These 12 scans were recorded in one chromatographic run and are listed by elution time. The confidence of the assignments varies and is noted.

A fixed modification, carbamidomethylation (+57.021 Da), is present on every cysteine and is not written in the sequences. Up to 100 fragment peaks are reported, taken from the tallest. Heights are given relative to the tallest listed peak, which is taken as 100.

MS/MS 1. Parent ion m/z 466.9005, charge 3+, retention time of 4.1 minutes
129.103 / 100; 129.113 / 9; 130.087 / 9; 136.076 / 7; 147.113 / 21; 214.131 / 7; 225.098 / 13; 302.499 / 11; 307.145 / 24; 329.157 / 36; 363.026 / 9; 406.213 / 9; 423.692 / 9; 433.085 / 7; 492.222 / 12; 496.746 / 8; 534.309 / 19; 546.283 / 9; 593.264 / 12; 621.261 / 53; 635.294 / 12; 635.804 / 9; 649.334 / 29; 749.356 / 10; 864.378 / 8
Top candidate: KLVENGGM(+15.99)FVCK at M+1
P(correct): 0.55
Alternative assignments: KLVEN(+0.98)GGM(+15.99)FVCK (0.20); anything else (0.25)
What each peak is, taking the likeliest candidate: 129.103: y1-H2O, 130.087: y1-NH3, 147.113: y1, 307.145: y2, 406.213: y3, 496.746: b9^2, 546.283: b10^2

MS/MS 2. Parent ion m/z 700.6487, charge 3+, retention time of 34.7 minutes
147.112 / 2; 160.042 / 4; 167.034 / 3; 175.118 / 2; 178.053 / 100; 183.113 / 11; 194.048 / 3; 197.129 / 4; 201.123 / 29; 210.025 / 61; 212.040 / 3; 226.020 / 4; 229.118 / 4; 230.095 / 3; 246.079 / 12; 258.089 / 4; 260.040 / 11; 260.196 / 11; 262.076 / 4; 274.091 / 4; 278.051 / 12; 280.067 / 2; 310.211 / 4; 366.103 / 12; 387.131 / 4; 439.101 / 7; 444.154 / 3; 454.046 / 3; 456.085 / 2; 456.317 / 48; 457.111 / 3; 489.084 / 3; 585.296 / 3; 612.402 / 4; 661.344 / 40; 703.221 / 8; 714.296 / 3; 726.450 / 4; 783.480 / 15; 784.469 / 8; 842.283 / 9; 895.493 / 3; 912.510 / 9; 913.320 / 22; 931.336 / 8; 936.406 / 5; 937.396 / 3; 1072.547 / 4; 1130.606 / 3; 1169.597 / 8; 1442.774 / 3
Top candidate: EVSSCHCAPCQ(+0.98)GNGVPVLK
P(correct): 0.98
Alternative assignments: none
Elemental formula: C85H138N26O30S3 | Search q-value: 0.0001 | From protein: Complement component C8 beta chain (C8B, P07358) | Protein positions: 499-517 | Taxon: Homo sapiens
What each peak is: 147.112: y1, 201.123: a2, 229.118: b2, 260.196: y2, 310.211: int. PVL, 387.131: int. PCQ(+0.98), 444.154: int. PCQ(+0.98)G, 456.317: y4, 585.296: y11^2, 612.402: y6, 726.450: y7, 842.283: b7-H2O, 895.493: y9-NH3, 912.510: y9, 913.320: b8-H2O, 931.336: b8, 936.406: y17^2, 1072.547: y10, 1169.597: y11

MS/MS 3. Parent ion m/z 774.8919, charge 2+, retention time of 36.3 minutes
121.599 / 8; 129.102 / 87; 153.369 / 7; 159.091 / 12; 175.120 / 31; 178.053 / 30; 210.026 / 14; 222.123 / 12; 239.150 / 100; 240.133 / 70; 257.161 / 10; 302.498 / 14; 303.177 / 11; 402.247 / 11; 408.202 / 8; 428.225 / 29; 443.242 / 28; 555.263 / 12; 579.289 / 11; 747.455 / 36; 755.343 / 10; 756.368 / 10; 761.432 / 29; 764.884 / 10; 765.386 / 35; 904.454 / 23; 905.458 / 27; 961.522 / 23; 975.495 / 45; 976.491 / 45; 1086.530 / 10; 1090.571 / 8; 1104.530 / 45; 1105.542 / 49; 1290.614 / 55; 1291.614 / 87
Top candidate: LLESEAMNESLRR at M+1
P(correct): 0.55
Alternative assignments: anything else (0.45)
What each peak is: 175.120: y1, 443.242: b4, 756.368: b7-H2O, 765.386: parent-H2O^2, 905.458: y7, 976.491: y8, 1105.542: y9

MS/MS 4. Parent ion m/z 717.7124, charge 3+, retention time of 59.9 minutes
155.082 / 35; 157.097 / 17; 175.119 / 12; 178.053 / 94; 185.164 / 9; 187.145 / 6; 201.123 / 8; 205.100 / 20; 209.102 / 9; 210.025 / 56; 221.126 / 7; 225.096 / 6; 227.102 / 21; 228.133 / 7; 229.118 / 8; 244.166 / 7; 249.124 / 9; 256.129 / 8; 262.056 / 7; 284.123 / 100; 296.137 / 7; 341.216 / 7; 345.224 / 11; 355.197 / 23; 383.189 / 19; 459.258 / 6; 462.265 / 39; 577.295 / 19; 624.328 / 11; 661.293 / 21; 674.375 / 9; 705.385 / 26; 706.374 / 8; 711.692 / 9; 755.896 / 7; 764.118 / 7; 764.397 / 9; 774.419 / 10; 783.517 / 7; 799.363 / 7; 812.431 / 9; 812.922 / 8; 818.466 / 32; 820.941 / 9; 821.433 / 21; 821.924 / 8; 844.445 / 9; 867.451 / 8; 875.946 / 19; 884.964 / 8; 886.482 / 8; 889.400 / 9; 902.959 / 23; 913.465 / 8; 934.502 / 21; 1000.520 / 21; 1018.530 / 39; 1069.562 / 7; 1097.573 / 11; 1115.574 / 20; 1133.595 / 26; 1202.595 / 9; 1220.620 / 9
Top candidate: GPEVQLVAHSPW(+31.99)LKDSLSR
P(correct): 0.90
Alternative assignments: none
Elemental formula: C95H151N27O30 | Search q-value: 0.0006
What each peak is: 155.082: b2, 175.119: y1, 201.123: int. SL, 209.102: int. AH, 225.096: int. HS, 227.102: int. PE, 228.133: int. VQ, 229.118: int. EV, 256.129: a3, 284.123: b3, 296.137: int. AHS, 341.216: int. VQL, 355.197: a4, 383.189: b4, 462.265: y4, 577.295: y5, 624.328: b6, 705.385: y6, 706.374: b7-NH3, 755.896: y13-NH3^2, 764.397: y13^2, 812.431: y14-NH3^2, 818.466: y7, 820.941: y14^2, 884.964: y15^2, 934.502: y16^2, 1000.520: b10-H2O, 1018.530: b10, 1097.573: b11-H2O, 1115.574: b11, 1133.595: y9, 1202.595: y10-H2O, 1220.620: y10

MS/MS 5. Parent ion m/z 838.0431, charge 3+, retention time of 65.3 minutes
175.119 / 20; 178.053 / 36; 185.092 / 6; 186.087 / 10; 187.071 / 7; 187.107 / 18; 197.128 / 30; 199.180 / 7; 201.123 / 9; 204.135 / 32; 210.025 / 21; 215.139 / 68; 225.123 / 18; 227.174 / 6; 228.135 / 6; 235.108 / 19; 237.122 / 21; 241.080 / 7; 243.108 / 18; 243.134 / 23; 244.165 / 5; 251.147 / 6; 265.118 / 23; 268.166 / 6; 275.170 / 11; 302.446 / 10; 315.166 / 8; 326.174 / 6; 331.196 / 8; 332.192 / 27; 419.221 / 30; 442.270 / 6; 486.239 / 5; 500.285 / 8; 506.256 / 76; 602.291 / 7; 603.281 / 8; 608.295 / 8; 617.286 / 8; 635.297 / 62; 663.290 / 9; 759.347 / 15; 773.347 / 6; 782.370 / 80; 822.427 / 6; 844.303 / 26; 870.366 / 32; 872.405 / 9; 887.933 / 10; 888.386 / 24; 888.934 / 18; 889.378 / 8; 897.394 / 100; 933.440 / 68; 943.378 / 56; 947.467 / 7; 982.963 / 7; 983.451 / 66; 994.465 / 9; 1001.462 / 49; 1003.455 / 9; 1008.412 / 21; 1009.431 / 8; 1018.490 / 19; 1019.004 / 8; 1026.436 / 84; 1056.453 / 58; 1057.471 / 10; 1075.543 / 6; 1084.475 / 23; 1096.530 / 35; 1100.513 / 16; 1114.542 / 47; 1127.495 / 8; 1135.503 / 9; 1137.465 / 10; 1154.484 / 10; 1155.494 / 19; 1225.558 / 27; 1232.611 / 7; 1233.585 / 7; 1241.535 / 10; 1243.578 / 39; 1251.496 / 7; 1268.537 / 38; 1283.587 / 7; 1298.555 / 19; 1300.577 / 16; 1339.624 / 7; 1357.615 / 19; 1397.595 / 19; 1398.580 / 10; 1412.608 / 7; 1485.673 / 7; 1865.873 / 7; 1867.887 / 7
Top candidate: EIETYHN(+0.98)LLEGGQEDFESSGAGK at M+1
P(correct): 0.90
Alternative assignments: none
Elemental formula: C107H159N27O43 | From protein: Keratin, type I cytoskeletal 9 (KRT9, P35527) | Protein positions: 450-472 | Taxon: Homo sapiens
What each peak is: 186.087: int. GQ, 187.071: int. EG, 187.107: y2-NH3, 199.180: int. LL-CO, 204.135: y2, 215.139: a2, 225.123: b2-H2O, 227.174: int. LL, 237.122: int. TY-CO, 243.108: int. GGQ, 243.134: b2, 265.118: int. TY, 275.170: y3, 315.166: y4-NH3, 332.192: y4, 419.221: y5, 506.256: y6, 617.286: y7-H2O, 635.297: y7, 773.347: b6, 782.370: y8, 870.366: b7-H2O, 888.386: b7, 897.394: y9, 983.451: b8-H2O, 1001.462: b8, 1003.455: b17^2, 1008.412: y10-H2O, 1026.436: y10, 1096.530: b9-H2O, 1114.542: b9, 1137.465: y11-NH3, 1154.484: y11, 1155.494: y11 13C, 1225.558: b10-H2O, 1243.578: b10, 1251.496: y13-NH3, 1268.537: y13, 1283.587: b11-NH3, 1339.624: b12-H2O, 1357.615: b12, 1397.595: y14, 1485.673: b13

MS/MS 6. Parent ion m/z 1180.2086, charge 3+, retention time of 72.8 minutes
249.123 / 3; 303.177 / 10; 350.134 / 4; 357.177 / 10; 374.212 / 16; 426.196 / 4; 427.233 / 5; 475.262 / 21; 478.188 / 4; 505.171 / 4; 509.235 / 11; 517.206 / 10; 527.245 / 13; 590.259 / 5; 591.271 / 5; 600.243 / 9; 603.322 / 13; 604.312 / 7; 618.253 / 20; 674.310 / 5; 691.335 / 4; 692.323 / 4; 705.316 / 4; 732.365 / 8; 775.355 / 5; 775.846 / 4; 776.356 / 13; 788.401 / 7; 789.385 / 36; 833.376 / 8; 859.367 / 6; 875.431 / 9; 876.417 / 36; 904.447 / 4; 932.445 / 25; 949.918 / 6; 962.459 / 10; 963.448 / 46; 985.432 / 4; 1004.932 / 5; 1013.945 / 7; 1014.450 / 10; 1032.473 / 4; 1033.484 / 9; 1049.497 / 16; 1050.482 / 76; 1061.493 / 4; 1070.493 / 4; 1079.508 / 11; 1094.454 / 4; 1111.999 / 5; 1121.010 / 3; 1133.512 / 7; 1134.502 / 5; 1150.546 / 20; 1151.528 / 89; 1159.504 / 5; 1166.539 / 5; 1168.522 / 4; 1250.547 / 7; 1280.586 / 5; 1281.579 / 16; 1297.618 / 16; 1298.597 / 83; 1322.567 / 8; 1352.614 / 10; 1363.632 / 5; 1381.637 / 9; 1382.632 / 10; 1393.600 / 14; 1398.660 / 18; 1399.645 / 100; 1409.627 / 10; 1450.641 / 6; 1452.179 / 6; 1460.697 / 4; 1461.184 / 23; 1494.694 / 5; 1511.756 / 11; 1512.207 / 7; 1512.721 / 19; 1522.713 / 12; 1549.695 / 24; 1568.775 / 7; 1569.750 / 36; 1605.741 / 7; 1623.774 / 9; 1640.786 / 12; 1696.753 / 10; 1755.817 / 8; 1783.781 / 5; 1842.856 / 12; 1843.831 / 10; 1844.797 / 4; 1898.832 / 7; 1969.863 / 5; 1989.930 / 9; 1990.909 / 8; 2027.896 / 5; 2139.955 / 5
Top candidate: ADIGCTPGSGKDYAGVFSDAGLTFTSSSGQ(+0.98)QTAQR
P(correct): 0.85
Alternative assignments: ADIGCTPGSGKDYAGVFSDAGLTFTSSSGQQ(+0.98)TAQR (0.10)
Elemental formula: C148H228N42O57S | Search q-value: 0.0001 | From protein: Complement C3 (C3, P01024) | Protein positions: 623-657 | Taxon: Homo sapiens
What each peak is, taking the likeliest candidate: 249.123: int. TF, 303.177: y2, 350.134: int. DYA, 357.177: b4, 374.212: y3, 427.233: int. PGSGK, 475.262: y4, 517.206: b5, 590.259: a6, 600.243: b6-H2O, 603.322: y5, 618.253: b6, 732.365: y6, 775.355: b16^2, 789.385: y7, 859.367: b9, 876.417: y8, 949.918: b19^2, 963.448: y9, 985.432: b20^2, 1004.932: b21-H2O^2, 1013.945: b21^2, 1014.450: b21^2 13C, 1032.473: y10-H2O, 1050.482: y10, 1070.493: b22^2, 1111.999: b23-H2O^2, 1121.010: b23^2, 1133.512: y11-H2O, 1134.502: y11-NH3, 1151.528: y11, 1159.504: b12, 1280.586: y12-H2O, 1281.579: y12-NH3, 1298.597: y12, 1322.567: b13, 1381.637: y13-H2O, 1382.632: y13-NH3, 1393.600: b14, 1399.645: y13, 1450.641: b15, 1452.179: y29-H2O^2, 1461.184: y29^2, 1512.721: y14, 1549.695: b16, 1569.750: y15, 1623.774: y16-NH3, 1640.786: y16, 1696.753: b17, 1755.817: y17, 1783.781: b18, 1842.856: y18, 1898.832: b19, 1969.863: b20, 1989.930: y19, 2139.955: b22

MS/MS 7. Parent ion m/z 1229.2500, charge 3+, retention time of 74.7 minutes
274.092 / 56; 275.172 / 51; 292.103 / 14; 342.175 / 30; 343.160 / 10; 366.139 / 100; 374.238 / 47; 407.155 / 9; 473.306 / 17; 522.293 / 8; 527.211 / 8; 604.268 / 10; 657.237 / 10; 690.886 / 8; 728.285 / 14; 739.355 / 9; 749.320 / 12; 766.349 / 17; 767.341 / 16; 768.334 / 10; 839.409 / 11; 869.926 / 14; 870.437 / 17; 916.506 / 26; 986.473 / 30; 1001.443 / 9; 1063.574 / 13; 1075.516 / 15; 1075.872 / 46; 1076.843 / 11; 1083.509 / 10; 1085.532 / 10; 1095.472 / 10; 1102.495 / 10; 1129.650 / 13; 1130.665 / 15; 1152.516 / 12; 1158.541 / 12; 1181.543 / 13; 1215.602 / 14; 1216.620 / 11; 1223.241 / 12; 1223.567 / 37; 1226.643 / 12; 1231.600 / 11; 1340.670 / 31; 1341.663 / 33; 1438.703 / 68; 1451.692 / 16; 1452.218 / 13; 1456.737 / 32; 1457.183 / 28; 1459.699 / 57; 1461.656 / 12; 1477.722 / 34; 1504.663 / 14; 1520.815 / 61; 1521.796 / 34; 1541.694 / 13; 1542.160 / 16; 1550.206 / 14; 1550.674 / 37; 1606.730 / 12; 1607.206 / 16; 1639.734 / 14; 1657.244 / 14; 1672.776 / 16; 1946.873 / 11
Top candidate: NVQFN(+0.98)YPHTSVTDVTQNNFHNYFGGSEIVVAGK at M+1
P(correct): 0.65
Alternative assignments: NVQFN(+0.98)YPHTSVTDVTQN(+0.98)NFHNYFGGSEIVVAGK (0.15); NVQFN(+0.98)YPHTSVTDVTQ(+0.98)NNFHNYFGGSEIVVAGK (0.05); anything else (0.15)
From protein: Inter-alpha-trypsin inhibitor heavy chain H2 (ITIH2, P19823) | Protein positions: 500-532 | Taxon: Homo sapiens
What each peak is, taking the likeliest candidate: 275.172: y3, 342.175: b3, 374.238: y4, 473.306: y5, 604.268: b5, 749.320: b6-H2O, 767.341: b6, 869.926: y16^2, 916.506: y10, 1001.443: b8, 1063.574: y11, 1102.495: b9, 1223.241: parent-NH3^3, 1223.567: parent-NH3^3 13C, 1226.643: y12, 1340.670: y13, 1341.663: y13 13C, 1459.699: y27^2, 1477.722: y14, 1504.663: b13, 1606.730: b28^2, 1946.873: b17

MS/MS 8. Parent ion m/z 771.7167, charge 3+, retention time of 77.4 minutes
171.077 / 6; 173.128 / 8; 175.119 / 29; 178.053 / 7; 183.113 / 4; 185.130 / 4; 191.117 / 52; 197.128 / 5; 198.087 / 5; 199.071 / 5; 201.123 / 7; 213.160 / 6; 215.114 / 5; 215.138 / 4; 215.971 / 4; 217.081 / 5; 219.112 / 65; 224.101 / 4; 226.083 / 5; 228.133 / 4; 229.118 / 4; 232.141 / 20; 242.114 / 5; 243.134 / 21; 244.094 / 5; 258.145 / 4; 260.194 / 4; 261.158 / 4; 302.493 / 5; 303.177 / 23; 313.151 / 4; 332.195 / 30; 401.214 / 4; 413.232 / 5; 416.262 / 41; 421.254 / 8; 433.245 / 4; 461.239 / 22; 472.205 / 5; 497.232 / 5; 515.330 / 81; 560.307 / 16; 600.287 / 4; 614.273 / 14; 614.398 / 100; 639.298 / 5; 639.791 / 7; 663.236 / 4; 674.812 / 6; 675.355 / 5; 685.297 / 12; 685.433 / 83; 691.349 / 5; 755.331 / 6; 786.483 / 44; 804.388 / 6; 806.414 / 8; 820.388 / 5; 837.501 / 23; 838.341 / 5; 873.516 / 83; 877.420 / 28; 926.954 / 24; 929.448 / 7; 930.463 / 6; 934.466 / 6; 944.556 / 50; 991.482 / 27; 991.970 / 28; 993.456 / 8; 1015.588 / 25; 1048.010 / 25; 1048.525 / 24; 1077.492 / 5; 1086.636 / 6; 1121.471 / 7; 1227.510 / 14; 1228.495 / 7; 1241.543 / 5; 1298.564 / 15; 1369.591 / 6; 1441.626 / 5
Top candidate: AFLEVNEEGSEAAASTAVVIAGR and a sodium ion in place of a proton (+21.982 Da), position not fixed by the fragments
P(correct): 0.90
Alternative assignments: none
From protein: Antithrombin-III (SERPINC1, P01008) | Protein positions: 403-425 | Taxon: Homo sapiens
What each peak is: 175.119: y1, 185.130: int. IA, 191.117: a2, 201.123: int. EV-CO, 213.160: int. VI, 215.114: y2-NH3, 215.138: int. LE-CO, 219.112: b2, 226.083: int. NE-H2O, 229.118: int. EV, 232.141: y2, 243.134: int. LE, 244.094: int. NE, 261.158: int. FL, 303.177: y3, 332.195: b3, 416.262: y4, 433.245: a4, 461.239: b4, 472.205: int. EVNE, 515.330: y5, 560.307: b5, 614.398: y6, 685.433: y7, 691.349: y15^2, 786.483: y8, 820.388: y17^2, 873.516: y9, 877.420: y18^2, 926.954: y19^2, 944.556: y10, 991.482: y20^2, 1015.588: y11, 1048.010: y21^2, 1086.636: y12, 1227.510: b11, 1298.564: b12, 1369.591: b13

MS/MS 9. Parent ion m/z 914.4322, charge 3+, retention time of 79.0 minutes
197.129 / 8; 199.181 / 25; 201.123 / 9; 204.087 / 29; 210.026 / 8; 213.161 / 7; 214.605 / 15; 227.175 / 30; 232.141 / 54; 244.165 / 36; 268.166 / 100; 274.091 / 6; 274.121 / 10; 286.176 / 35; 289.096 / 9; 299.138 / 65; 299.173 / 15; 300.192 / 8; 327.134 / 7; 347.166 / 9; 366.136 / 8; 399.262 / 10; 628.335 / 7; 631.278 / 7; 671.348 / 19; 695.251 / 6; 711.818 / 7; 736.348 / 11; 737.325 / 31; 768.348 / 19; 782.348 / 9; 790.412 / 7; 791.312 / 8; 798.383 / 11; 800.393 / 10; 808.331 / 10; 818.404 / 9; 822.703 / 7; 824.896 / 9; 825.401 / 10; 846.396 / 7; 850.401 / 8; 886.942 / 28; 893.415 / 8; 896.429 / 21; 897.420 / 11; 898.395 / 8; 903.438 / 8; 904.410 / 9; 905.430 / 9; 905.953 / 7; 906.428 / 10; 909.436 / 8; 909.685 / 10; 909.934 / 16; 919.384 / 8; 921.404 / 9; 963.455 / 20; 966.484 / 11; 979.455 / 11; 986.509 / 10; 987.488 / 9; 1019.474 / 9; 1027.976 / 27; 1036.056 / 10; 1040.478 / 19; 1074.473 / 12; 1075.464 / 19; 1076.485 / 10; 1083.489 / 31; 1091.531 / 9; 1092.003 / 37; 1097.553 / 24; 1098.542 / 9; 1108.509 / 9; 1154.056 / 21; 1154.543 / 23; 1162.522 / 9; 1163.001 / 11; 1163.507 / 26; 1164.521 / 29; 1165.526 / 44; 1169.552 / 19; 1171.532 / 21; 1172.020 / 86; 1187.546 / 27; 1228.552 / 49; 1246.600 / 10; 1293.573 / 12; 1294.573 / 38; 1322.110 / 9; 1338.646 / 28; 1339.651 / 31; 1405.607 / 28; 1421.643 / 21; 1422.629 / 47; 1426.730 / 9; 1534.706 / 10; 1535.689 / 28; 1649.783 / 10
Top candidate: no confident match

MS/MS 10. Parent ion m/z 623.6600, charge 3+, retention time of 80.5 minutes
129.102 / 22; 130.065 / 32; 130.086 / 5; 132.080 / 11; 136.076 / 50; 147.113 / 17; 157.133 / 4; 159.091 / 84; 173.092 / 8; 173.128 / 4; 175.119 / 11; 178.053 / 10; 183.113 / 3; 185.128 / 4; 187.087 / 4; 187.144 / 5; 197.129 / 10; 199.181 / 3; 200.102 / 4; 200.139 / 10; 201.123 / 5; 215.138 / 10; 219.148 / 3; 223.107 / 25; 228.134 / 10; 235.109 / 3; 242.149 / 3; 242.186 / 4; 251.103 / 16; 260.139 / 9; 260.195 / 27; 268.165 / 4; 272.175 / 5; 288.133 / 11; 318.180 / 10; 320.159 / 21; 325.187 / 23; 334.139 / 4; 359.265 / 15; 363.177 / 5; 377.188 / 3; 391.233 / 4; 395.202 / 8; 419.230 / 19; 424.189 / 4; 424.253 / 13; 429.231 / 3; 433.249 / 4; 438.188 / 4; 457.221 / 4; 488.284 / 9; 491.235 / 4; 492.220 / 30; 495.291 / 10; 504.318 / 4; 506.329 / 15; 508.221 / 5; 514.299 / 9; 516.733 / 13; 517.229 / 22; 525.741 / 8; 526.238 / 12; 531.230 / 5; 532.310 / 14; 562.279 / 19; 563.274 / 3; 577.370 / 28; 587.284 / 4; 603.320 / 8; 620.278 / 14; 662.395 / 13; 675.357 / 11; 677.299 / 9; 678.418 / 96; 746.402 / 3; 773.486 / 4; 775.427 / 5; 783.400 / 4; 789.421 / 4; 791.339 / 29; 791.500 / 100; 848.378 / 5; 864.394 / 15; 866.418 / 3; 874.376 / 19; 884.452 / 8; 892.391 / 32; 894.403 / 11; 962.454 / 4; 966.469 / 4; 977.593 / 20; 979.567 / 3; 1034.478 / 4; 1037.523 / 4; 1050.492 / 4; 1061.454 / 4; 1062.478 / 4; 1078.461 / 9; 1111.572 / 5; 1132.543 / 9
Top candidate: YGRN(+0.98)QGNTWLTAFVLK
P(correct): 0.45
Alternative assignments: YGRNQ(+0.98)GNTWLTAFVLK (0.40)
What each peak is, taking the likeliest candidate: 129.102: y1-H2O, 130.086: y1-NH3, 136.076: imm(Y), 147.113: y1, 159.091: imm(W), 173.092: int. TA, 187.144: int. LT-CO, 197.129: int. LT-H2O, 215.138: int. LT, 242.186: y2-H2O, 260.139: int. TW-CO, 260.195: y2, 288.133: int. TW, 318.180: int. AFV, 320.159: int. TAF, 359.265: y3, 377.188: b3, 419.230: int. TAFV, 438.188: b8-NH3^2, 492.220: b4, 506.329: y4, 531.230: b9-NH3^2, 577.370: y5, 620.278: b5, 677.299: b6, 678.418: y6, 773.486: y7-H2O, 791.339: b7, 791.500: y7, 864.394: a8, 874.376: b8-H2O, 892.391: b8, 977.593: y8, 1061.454: b9-NH3, 1078.461: b9

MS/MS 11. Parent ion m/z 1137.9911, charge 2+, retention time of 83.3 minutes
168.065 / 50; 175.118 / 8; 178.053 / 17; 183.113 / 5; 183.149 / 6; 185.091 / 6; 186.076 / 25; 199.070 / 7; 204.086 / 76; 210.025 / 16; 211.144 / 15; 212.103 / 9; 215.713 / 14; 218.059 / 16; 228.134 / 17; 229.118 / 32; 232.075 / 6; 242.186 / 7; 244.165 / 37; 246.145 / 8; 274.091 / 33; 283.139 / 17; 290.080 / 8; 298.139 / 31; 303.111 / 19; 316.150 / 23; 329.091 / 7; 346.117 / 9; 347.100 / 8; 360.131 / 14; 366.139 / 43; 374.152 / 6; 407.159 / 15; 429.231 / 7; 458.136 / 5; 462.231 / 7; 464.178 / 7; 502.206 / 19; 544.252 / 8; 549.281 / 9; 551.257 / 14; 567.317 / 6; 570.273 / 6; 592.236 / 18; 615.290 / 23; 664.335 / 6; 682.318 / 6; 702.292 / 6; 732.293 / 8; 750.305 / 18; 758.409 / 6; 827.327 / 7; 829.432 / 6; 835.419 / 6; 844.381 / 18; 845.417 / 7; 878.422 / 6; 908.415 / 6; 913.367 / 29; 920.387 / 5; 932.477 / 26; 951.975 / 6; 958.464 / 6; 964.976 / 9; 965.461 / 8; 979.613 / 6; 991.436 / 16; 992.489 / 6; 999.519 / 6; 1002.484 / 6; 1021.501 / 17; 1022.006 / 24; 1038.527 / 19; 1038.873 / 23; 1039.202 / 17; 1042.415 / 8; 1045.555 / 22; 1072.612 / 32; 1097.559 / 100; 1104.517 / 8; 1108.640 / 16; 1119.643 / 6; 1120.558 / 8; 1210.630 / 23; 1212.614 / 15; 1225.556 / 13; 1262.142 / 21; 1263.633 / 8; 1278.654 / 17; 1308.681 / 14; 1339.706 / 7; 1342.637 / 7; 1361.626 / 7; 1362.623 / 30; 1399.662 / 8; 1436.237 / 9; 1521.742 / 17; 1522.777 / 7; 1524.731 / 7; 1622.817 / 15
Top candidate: AACAQLNDFLQEYGTQGCQ(+0.98)V at M+1
P(correct): 0.85
Alternative assignments: anything else (0.15)
Elemental formula: C95H144N26O35S2
What each peak is: 229.118: y2-H2O, 303.111: b3, 374.152: b4, 407.159: y3, 464.178: y4, 502.206: b5, 592.236: y5, 615.290: b6, 732.293: y7-H2O, 750.305: y7, 827.327: b8-NH3, 913.367: y8, 991.436: b9, 1042.415: y9, 1104.517: b10, 1361.626: b12, 1362.623: b12 13C

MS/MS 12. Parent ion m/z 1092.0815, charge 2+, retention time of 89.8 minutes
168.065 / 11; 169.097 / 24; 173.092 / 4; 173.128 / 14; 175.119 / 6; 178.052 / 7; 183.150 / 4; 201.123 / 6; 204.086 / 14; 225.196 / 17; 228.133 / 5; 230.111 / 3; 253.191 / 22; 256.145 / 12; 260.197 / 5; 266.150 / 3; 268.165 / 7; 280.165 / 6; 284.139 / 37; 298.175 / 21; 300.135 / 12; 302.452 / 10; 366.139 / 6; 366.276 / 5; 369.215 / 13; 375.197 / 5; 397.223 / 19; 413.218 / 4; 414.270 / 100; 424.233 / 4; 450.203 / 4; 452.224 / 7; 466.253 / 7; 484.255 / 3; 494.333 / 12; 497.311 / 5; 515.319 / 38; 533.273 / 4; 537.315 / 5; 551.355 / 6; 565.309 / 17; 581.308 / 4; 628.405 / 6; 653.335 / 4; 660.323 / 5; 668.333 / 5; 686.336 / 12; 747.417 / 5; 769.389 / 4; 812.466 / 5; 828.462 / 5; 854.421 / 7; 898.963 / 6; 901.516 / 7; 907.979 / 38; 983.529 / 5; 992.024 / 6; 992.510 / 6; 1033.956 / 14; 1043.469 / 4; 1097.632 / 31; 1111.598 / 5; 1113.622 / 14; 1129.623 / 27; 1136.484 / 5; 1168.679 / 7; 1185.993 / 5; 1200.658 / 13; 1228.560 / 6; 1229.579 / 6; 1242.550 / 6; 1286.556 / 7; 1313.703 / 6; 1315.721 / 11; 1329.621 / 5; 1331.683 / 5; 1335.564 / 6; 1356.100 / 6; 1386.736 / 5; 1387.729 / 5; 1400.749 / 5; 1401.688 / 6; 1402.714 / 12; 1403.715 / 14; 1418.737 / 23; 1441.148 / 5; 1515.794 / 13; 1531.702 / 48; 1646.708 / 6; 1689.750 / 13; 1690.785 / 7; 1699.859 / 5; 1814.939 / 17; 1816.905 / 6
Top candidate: SLPAPWLSMAP(+15.99)VSW(+15.99)ITPGLK
P(correct): 0.45
Alternative assignments: SLPAPW(+15.99)LSM(+15.99)APVSWITPGLK (0.15); SLPAPWLSM(+15.99)AP(+15.99)VSWITPGLK (0.05); anything else (0.35)
What each peak is, taking the likeliest candidate: 173.128: a2, 201.123: b2, 260.197: y2, 266.150: int. PAP, 268.165: int. PGL, 280.165: b3-H2O, 298.175: b3, 369.215: b4, 397.223: int. PWL, 414.270: y4, 484.255: int. PWLS, 497.311: y5-H2O, 515.319: y5, 565.309: y10^2, 628.405: y6, 686.336: int. PWLSMA, 747.417: b7-H2O, 812.466: y7-H2O, 898.963: y16-H2O^2, 907.979: y16^2, 992.024: y18^2, 1111.598: y10-H2O, 1129.623: y10, 1200.658: y11, 1313.703: y12-H2O, 1331.683: y12, 1401.688: y13-NH3, 1418.737: y13, 1699.859: y15-H2O, 1814.939: y16

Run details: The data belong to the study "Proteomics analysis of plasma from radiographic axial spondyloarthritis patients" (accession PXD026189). Source species: Homo sapiens. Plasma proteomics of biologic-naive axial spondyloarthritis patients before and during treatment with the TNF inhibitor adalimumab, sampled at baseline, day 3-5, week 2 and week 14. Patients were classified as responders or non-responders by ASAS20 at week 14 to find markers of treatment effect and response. Plasma depleted of six abundant proteins (Hu6 affinity cartridge), short SDS-PAGE migration, single band excised, trypsin digestion, label-free LC-MS/MS on Q Exactive HF. Sample conditions: material: depleted plasma; time: baseline; treatment: none (pre-treatment); clinical group: axial spondyloarthritis, non-responder. Digestion of the proteins employed trypsin. Analysis was carried out on Q Exactive HF.